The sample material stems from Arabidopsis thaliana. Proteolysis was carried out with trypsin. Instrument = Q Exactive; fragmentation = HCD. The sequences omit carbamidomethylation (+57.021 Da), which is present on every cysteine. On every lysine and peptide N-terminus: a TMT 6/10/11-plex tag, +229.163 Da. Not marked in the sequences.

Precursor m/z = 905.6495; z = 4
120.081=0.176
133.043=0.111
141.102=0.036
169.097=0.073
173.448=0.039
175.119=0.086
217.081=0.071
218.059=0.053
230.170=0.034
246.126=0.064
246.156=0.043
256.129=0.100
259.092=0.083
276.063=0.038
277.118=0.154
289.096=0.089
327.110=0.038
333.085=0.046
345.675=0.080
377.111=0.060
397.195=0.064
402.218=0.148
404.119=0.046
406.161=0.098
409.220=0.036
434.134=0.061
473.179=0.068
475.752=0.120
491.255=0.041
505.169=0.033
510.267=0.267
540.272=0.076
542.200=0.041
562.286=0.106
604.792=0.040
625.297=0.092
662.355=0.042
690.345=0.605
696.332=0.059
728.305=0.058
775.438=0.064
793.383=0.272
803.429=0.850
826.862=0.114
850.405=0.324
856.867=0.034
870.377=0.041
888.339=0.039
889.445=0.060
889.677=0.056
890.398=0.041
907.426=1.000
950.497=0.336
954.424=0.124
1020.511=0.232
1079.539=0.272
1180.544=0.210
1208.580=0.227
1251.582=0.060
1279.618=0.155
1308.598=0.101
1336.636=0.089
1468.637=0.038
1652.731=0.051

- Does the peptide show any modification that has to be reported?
  No, none to report.

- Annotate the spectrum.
  F immonium 120.081; C(cam) immonium 133.043; int(PA-CO) 141.102; int(PA) 169.097; y1 175.119; int(DT) 217.081; int(GC) 218.059; whole tag 230.170; y2 246.156; int(PAS) 256.129; int(EE) 259.092; int(CD) 276.063; int(FE) 277.118; int(AGC) 289.096; int(GCD) 333.085; int(CDT) 377.111; y7++ 397.195; int(FEE) 406.161; y3 409.220; int(GCDT) 434.134; int(PSCGA) 473.179; y4 510.267; b3 562.286; y5 625.297; b4 690.345; y6 696.332; a5 775.438; y7 793.383; b5 803.429; y16++ 826.862; y8 850.405; y17++ 870.377; y9-NH3 890.398; y9 907.426; b6 950.497; y19++ 954.424; y10 1020.511; b7 1079.539; y11 1180.544; b8 1208.580; y12 1251.582; b9 1279.618; y13 1308.598; b10 1336.636; y14 1468.637

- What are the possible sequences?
  TCAQIFEEAGCDTPASPSCGACLGGPADTYAR [99%]

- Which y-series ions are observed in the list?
  y1, y2, y3, y4, y5, y6, y7, y8, y9, y10, y11, y12, y13, y14, y16, y17 and y19.